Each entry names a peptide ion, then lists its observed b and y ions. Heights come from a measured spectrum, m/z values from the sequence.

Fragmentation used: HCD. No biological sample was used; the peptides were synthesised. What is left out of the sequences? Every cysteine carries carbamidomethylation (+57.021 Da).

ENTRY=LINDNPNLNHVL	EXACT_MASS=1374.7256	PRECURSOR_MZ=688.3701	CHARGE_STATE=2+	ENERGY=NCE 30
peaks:
132.102	20 = y1
227.175	64 = b2
231.170	8 = y2
341.218	20 = b3
368.229	22 = y3
403.730	7 = y7²⁺
456.245	16 = b4
482.272	24 = y4
570.288	9 = b5
595.356	7 = y5
631.828	16 = y11²⁺
709.399	13 = y6
806.452	100 = y7
920.495	31 = y8
1035.522	22 = y9
1149.565	80 = y10

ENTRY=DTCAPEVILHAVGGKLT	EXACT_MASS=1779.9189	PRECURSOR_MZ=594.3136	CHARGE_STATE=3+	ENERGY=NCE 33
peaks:
120.066	14 = y1
217.082	35 = b2
233.150	13 = y2
361.245	5 = y3
377.113	31 = b3
391.730	6 = y8²⁺
418.266	4 = y4
448.150	10 = b4
448.272	3 = y9²⁺
475.287	17 = y5
504.814	5 = y10²⁺
554.348	9 = y11²⁺
574.356	11 = y6
618.869	7 = y12²⁺
645.393	21 = y7
667.396	100 = y13²⁺
702.914	22 = y14²⁺
782.452	23 = y8
782.929	8 = y15²⁺
895.536	12 = y9
1008.620	10 = y10
1107.688	6 = y11
1236.731	2 = y12
1333.784	3 = y13

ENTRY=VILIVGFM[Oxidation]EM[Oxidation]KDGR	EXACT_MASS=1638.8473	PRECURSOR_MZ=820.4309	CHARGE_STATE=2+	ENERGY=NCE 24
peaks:
175.119	5 = y1
213.160	40 = b2
232.140	66 = y2
326.244	100 = b3
347.167	10 = y3
439.328	72 = b4
538.396	26 = b5
551.736	8 = y9²⁺
601.271	39 = y10²⁺
657.813	41 = y11²⁺
714.355	77 = y12²⁺
770.897	8 = y13²⁺
1045.444	21 = y8
1102.466	93 = y9
1201.534	61 = y10
1314.618	22 = y11
1408.721	18 = b12

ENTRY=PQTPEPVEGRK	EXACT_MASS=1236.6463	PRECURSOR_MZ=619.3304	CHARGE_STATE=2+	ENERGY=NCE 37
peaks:
147.113	3 = y1
226.119	75 = b2
327.166	38 = b3
343.203	9 = y6²⁺
360.235	13 = y3
456.251	5 = y8²⁺
489.278	5 = y4
506.775	3 = y9²⁺
588.346	1 = y5
685.399	52 = y6
814.442	7 = y7
911.495	100 = y8
1012.542	42 = y9
1091.548	1 = b10
1140.601	5 = y10

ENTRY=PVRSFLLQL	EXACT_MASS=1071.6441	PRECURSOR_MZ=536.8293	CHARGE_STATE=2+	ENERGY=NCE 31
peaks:
132.102	10 = y1
197.128	6 = b2
260.160	20 = y2
294.169	4 = b5²⁺
350.711	25 = b6²⁺
353.230	5 = b3
373.245	3 = y3
407.253	21 = b7²⁺
440.262	1 = b4
471.282	22 = b8²⁺
587.330	12 = b5
700.414	80 = b6
813.498	100 = b7
876.530	3 = y7
941.557	16 = b8
975.599	3 = y8

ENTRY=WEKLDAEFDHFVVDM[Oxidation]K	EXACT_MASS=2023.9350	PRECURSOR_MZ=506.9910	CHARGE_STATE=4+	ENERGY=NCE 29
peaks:
147.113	13 = y1
294.148	100 = y2
336.671	1 = b5²⁺
377.694	3 = y6²⁺
385.183	1 = y9³⁺
409.175	23 = y3
424.528	3 = b10³⁺
428.197	10 = y10³⁺
446.223	15 = y7²⁺
490.219	3 = y12³⁺
503.737	8 = y8²⁺
508.244	40 = y4
510.245	4 = b8²⁺
527.913	1 = y13³⁺
557.308	5 = b4
570.612	9 = y14³⁺
577.271	27 = y9²⁺
607.312	35 = y5
613.626	15 = y15³⁺
636.288	11 = b10²⁺
641.792	14 = y10²⁺
672.335	5 = b5
677.311	21 = y11²⁺
709.822	5 = b11²⁺
734.824	22 = y12²⁺
743.372	3 = b6
754.380	20 = y6
759.357	17 = b12²⁺
791.366	23 = y13²⁺
872.415	1 = b7
891.439	4 = y7
1006.466	1 = y8
1134.510	5 = b9

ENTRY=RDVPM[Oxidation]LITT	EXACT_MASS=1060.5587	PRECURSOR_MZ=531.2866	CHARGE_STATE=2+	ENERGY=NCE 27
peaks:
120.066	29 = y1
221.113	88 = y2
234.632	4 = b4²⁺
272.135	3 = b2
308.150	59 = b5²⁺
334.197	3 = y3
364.692	44 = b6²⁺
371.204	18 = b3
421.234	17 = b7²⁺
447.281	1 = y4
468.257	1 = b4
471.758	93 = b8²⁺
615.292	63 = b5
691.370	4 = y6
728.376	100 = b6
841.460	97 = b7
942.508	13 = b8

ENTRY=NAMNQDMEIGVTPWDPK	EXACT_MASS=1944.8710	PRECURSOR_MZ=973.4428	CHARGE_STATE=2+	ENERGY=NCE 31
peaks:
147.113	8 = y1
186.087	32 = b2
244.166	100 = y2
317.128	28 = b3
359.193	14 = y3
431.171	8 = b4
545.272	7 = y4
559.229	6 = b5
642.325	78 = y5
674.256	8 = b6
743.372	37 = y6
805.297	2 = b7
899.462	46 = y8
934.339	6 = b8
1012.546	18 = y9
1141.589	11 = y10
1272.629	9 = y11
1387.656	10 = y12